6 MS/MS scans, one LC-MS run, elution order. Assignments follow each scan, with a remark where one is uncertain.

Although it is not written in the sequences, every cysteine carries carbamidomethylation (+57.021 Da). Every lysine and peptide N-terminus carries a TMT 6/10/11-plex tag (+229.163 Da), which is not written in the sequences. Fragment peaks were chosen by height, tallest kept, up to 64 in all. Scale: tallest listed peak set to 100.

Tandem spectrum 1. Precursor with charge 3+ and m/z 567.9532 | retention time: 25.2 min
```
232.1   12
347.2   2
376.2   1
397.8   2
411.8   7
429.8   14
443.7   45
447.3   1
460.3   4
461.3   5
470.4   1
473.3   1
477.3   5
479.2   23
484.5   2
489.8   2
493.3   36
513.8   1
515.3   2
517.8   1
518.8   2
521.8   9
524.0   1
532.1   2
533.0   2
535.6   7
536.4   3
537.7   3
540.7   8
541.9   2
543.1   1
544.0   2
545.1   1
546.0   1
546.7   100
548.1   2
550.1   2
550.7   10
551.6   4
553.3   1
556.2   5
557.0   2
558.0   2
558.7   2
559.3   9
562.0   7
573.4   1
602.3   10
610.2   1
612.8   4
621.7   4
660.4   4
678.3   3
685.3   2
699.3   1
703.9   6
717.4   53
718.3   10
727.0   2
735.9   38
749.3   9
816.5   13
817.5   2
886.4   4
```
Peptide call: ENEM(ox)HVGSLLN(deam)GR - 99%
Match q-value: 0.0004
From protein: AT-rich interactive domain-containing protein 2 (ARID2, Q68CP9)
Protein positions: 1285-1297
Assigned peaks: 232.1 is y2 | 347.2 is y3 | 460.3 is y4 | 660.4 is y6 | 717.4 is y7 | 816.5 is y8 | 477.3 is y9^2 | 550.7 is y10^2 | 602.3 is b3 | 749.3 is b4 | 886.4 is b5 | 443.7 is b5^2 | 493.3 is b6^2 | 521.8 is b7^2 | 678.3 is b10^2 | 735.9 is b11^2 | 612.8 is b9-H2O^2 | 718.3 is y7 13C | 817.5 is y8 13C

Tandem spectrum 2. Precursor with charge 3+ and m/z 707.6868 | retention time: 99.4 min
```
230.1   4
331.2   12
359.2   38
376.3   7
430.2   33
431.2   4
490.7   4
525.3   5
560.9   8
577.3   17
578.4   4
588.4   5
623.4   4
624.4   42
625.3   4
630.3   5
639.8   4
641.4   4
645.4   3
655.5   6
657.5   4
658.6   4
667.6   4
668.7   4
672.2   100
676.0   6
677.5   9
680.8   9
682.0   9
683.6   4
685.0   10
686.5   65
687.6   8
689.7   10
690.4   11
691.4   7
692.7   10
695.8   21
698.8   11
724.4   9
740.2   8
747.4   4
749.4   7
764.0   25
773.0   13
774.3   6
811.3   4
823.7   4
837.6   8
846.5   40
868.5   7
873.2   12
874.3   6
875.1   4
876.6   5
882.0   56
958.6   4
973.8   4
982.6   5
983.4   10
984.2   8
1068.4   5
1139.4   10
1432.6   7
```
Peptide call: TPPVPDSGSAN(deam)GSFFAPSR - 45%
Assigned peaks: 359.2 is y3 | 430.2 is y4 | 577.3 is y5 | 724.4 is y6 | 811.3 is y7 | 868.5 is y8 | 983.4 is y9 | 749.4 is y15^2 | 331.2 is b1 | 525.3 is b3 | 624.4 is b4 | 773.0 is b14^2 | 846.5 is b15^2 | 882.0 is b16^2 | 740.2 is y15-H2O^2 | 560.9 is b10-H2O^2 | 690.4 is b13-H2O^2 | 764.0 is b14-H2O^2 | 837.6 is b15-H2O^2 | 873.2 is b16-H2O^2 | 431.2 is y4 13C | 578.4 is y5 13C | 625.3 is b4 13C

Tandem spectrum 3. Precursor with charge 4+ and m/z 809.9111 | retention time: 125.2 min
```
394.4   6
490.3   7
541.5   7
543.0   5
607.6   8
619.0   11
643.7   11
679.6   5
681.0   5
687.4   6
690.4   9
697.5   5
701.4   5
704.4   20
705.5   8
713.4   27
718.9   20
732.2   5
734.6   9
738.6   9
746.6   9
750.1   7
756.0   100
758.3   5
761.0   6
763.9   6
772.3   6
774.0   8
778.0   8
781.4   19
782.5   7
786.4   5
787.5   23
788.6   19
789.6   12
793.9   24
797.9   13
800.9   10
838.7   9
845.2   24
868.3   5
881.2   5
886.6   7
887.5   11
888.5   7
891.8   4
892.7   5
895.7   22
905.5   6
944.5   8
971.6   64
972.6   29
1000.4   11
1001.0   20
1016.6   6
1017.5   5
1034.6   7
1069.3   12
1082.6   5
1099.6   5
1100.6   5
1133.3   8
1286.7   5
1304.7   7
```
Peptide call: FIVDGWHEM(ox)DAEN(deam)PLHQPSPSLNK - 70%; or FIVDGWHEM(ox)DAENPLHQPSPSLNK selected as M+1 - 20%
The 1 Da shift has two readings: isotope or deamidation.
From protein: Hydroxyacyl-coenzyme A dehydrogenase, mitochondrial (HADH, Q16836)
Protein positions: 272-295
Assigned peaks (best match): 690.4 is y4 | 787.5 is y5 | 394.4 is y5^2 | 971.6 is y7 | 1099.6 is y8 | 619.0 is y9^2 | 781.4 is y12^2 | 845.2 is y20^3 | 704.4 is b4 | 543.0 is b7^2 | 607.6 is b8^2 | 681.0 is b9^2 | 738.6 is b10^2 | 774.0 is b11^2 | 838.7 is b12^2 | 944.5 is b14^2 | 1001.0 is b15^2 | 756.0 is b17^3 | 1082.6 is y8-NH3 | 705.5 is b4 13C | 972.6 is y7 13C

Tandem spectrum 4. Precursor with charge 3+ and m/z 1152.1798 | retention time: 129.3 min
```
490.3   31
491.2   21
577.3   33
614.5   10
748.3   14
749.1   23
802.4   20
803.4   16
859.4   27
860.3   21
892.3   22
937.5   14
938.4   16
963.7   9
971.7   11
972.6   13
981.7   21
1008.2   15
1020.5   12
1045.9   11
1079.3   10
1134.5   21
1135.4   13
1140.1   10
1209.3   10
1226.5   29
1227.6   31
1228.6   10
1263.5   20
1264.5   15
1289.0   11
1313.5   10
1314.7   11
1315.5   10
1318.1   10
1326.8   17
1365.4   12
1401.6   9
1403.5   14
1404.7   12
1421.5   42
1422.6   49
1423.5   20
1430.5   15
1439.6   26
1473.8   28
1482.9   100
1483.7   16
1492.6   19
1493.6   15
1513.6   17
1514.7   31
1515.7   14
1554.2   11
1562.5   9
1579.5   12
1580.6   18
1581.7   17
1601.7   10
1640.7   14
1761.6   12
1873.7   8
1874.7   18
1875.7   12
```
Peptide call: M(ox)AQN(deam)CQTFSSLSCLSAGTEDCGPQSPFAR selected as M+1 - 40%; or M(ox)AQNCQTFSSLSCLSAGTEDCGPQSPFAR selected as M+2 - 25%; or M(ox)AQNCQ(deam)TFSSLSCLSAGTEDCGPQSPFAR selected as M+1 - 10%; or M(ox)AQ(deam)NCQTFSSLSCLSAGTEDCGPQSPFAR selected as M+1 - 10%
The 1 Da shift has two readings: isotope or deamidation.
From protein: Protein FAM53B (FAM53B, Q14153)
Protein positions: 300-328
Assigned peaks (best match): 490.3 is y4 | 577.3 is y5 | 802.4 is y7 | 859.4 is y8 | 1134.5 is y10 | 1263.5 is y11 | 1421.5 is y13 | 1492.6 is y14 | 1579.5 is y15 | 1227.6 is b8 | 1401.6 is b10 | 1514.7 is b11 | 1601.7 is b12 | 1761.6 is b13 | 1874.7 is b14 | 981.7 is b15^2 | 1045.9 is b17^2 | 1326.8 is b22^2 | 1482.9 is b25^2 | 1640.7 is b28^2 | 972.6 is b15-H2O^2 | 1289.0 is b21-H2O^2 | 1473.8 is b25-H2O^2 | 1439.6 is y26^2 or b24^2 | 1135.4 is y10 13C | 1228.6 is b8 13C | 1264.5 is y11 13C | 1493.6 is y14 13C | 1515.7 is b11 13C | 1875.7 is b14 13C

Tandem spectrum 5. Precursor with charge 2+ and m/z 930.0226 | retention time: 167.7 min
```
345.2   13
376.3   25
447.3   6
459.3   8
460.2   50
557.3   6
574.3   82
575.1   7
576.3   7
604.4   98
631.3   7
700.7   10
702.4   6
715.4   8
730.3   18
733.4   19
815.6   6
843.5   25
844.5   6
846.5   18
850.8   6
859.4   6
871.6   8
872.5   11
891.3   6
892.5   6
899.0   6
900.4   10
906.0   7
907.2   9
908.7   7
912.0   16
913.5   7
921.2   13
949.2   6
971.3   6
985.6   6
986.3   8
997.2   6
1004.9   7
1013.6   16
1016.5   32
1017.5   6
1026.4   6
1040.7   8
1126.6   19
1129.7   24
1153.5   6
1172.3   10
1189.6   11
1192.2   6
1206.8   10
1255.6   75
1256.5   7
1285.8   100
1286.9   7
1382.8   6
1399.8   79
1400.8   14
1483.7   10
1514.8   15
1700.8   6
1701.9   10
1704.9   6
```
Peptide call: DNN(deam)GVIGLLEPMK - 95%
From protein: Regulator of chromosome condensation (RCC1, P18754)
Protein positions: 148-160
Assigned peaks: 376.3 is y1 | 604.4 is y3 | 733.4 is y4 | 846.5 is y5 | 1016.5 is y7 | 1129.7 is y8 | 1285.8 is y10 | 1400.8 is y11 | 1514.8 is y12 | 345.2 is b1 | 459.3 is b2 | 574.3 is b3 | 631.3 is b4 | 730.3 is b5 | 843.5 is b6 | 900.4 is b7 | 1013.6 is b8 | 1126.6 is b9 | 1255.6 is b10 | 1483.7 is b12 | 715.4 is y4-H2O | 1382.8 is y11-H2O | 557.3 is b3-NH3 | 702.4 is a5 | 872.5 is a7 | 985.6 is a8 | 921.2 is precursor-H2O^2 | 575.1 is b3 13C | 844.5 is b6 13C | 1017.5 is y7 13C | 1256.5 is b10 13C | 1286.9 is y10 13C

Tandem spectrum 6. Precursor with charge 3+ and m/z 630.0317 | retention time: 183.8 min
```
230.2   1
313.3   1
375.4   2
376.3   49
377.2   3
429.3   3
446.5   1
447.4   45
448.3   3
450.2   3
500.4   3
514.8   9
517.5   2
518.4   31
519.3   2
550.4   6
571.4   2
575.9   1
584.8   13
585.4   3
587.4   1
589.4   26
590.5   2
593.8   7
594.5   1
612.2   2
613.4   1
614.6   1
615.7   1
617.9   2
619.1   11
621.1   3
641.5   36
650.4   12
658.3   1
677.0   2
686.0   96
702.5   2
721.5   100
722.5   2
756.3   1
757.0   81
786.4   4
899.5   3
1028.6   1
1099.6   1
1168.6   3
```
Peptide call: DQ(deam)IAQLEASLAAAK - 95%
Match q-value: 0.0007
From protein: Lamin-B1 (LMNB1, P20700)
Protein positions: 168-181
Assigned peaks: 376.3 is y1 | 447.4 is y2 | 518.4 is y3 | 589.4 is y4 | 702.5 is y5 | 658.3 is b4 | 786.4 is b5 | 899.5 is b6 | 1028.6 is b7 | 514.8 is b7^2 | 1099.6 is b8 | 550.4 is b8^2 | 593.8 is b9^2 | 650.4 is b10^2 | 686.0 is b11^2 | 721.5 is b12^2 | 757.0 is b13^2 | 429.3 is y2-H2O | 500.4 is y3-H2O | 571.4 is y4-H2O | 1168.6 is b9-H2O | 584.8 is b9-H2O^2 | 641.5 is b10-H2O^2 | 677.0 is b11-H2O^2 | 377.2 is y1 13C | 448.3 is y2 13C | 519.3 is y3 13C | 590.5 is y4 13C

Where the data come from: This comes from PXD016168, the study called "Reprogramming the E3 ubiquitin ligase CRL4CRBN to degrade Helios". The sample was taken from Homo sapiens. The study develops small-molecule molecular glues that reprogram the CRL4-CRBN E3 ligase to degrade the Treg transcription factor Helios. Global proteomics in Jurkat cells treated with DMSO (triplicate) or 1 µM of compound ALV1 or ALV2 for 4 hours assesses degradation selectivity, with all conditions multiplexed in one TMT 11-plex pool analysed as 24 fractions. Experimental condition: run type: fraction series; strain: Jurkat; material: cells; health: T-cell acute lymphoblastic leukemia cell line; time: 4 hours; tmt channels: vehicle (DMSO) x3, ALV1 1 µM, ALV2 1 µM; fraction: 3. For digestion, trypsin was used. Instrument: Orbitrap Fusion Lumos; fragmentation: CID. The fragment scans are low resolution (about ±0.5 m/z).